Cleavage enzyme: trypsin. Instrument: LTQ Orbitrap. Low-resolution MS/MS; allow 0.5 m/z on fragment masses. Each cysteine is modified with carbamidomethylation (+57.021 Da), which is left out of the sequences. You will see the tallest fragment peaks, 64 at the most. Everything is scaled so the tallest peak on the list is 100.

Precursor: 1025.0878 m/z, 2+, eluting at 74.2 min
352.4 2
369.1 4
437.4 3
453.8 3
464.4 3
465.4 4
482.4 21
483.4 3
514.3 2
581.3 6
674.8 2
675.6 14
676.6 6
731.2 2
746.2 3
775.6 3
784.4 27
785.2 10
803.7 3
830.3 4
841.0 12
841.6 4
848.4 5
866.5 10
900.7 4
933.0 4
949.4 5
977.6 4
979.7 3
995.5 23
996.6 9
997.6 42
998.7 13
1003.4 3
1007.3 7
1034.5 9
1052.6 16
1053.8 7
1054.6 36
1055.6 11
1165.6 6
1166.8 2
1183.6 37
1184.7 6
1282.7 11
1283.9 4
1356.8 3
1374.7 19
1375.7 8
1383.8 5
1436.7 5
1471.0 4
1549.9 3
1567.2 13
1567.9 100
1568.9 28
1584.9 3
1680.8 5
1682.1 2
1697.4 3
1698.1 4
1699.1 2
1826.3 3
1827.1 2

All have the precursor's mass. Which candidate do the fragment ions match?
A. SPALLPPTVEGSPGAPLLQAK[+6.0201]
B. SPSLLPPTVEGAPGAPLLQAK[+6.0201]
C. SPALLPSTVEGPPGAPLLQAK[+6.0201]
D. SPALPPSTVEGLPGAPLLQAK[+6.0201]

The peptide is SPALLPSTVEGPPGAPLLQAK[+6.0201] (C).

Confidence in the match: very strong, 99%
Fragment assignments: 352.4 = y3, 369.1 = b4, 464.4 = b5-H2O, 465.4 = y4, 482.4 = b5, 483.4 = b5 13C, 675.6 = y6, 676.6 = y6 13C, 784.4 = y16++, 803.7 = y8, 841.0 = y17++, 848.4 = b9-H2O, 866.5 = b9, 900.7 = y9, 933.0 = y19++, 977.6 = b10-H2O, 995.5 = b10, 996.6 = b10 13C, 997.6 = y10, 998.7 = y10 13C, 1034.5 = b11-H2O, 1052.6 = b11, 1054.6 = y11, 1055.6 = y11 13C, 1165.6 = y12-H2O, 1166.8 = y12-H2O 13C, 1183.6 = y12, 1184.7 = y12 13C, 1282.7 = y13, 1283.9 = y13 13C, 1356.8 = b15-H2O, 1374.7 = b15, 1375.7 = b15 13C, 1383.8 = y14, 1471.0 = y15, 1549.9 = y16-H2O, 1567.9 = y16, 1568.9 = y16 13C, 1584.9 = b17, 1680.8 = y17, 1698.1 = b18, 1699.1 = b18 13C